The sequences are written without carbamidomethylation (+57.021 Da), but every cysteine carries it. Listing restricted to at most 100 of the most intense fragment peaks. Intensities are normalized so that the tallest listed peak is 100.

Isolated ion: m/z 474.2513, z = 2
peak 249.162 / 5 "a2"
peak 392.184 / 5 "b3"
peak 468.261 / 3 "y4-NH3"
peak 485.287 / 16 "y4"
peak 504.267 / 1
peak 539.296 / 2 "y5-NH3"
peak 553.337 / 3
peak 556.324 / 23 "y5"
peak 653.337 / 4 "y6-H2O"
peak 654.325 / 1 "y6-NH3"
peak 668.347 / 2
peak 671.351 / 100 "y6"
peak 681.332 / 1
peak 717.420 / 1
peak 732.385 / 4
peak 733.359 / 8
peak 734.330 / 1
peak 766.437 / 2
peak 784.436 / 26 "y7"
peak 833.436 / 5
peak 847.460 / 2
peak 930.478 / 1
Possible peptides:
1) YLDAPNVR (0.99)
Mods: none
Calculated mass: 946.4872 Da
Cleavages seen: 4 of 7
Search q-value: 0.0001

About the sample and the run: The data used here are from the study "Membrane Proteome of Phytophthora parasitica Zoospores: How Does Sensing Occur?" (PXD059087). The sample was prepared from Phytophthora nicotianae. Sample conditions: material: zoospore flagella membrane fraction; time: zoospore stage; medium: V8 liquid medium, then 2% water agar for 7 days, zoospores released in water; extract: membrane-enriched (Mem-PER), SDS-PAGE gel band in-gel tryptic digest. Proteins were subjected to digestion with trypsin. The instrument was timsTOF Pro.